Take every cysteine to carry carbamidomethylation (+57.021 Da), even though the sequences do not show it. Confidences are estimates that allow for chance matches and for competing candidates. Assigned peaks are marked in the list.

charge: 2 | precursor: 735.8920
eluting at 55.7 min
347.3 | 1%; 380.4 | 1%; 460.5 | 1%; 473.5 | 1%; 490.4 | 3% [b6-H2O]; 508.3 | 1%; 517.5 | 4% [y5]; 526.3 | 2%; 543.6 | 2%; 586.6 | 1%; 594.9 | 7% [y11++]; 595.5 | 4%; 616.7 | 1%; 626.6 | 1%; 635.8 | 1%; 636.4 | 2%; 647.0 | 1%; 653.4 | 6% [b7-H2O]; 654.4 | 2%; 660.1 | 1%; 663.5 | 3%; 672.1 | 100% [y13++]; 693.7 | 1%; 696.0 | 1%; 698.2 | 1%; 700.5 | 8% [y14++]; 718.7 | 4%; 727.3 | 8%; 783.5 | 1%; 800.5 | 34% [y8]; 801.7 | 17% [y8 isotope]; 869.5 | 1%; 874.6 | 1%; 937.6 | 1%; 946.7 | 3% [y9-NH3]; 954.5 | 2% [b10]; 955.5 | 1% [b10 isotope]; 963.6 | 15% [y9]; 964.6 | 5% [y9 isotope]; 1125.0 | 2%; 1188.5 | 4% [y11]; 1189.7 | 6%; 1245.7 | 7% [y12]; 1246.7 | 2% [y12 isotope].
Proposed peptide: AGPGPQYPSVGLATR (99%)
Theoretical neutral mass: 1469.7627 Da
Error: +4.6 ppm
Explained intensity: 79%
Stretches of unproven order: P5-Q6, P8-V10, G11-R15

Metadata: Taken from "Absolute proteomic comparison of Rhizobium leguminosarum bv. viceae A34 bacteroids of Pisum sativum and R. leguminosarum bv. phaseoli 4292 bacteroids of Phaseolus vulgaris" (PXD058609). Bacteroid proteomes of near isogenic Rhizobium leguminosarum strains were compared between pea nodules (bv. viciae A34) and common bean nodules (bv. phaseoli 4292). Absolute protein abundance was measured with a Hi3 spike-in standard, using three biological replicates each run three times. Sample details: material: root nodule bacteroids. The proteins underwent trypsin digestion. Instrument = LTQ Orbitrap; fragmentation = CID. Fragments were measured at unit resolution, so match them within 0.5 m/z.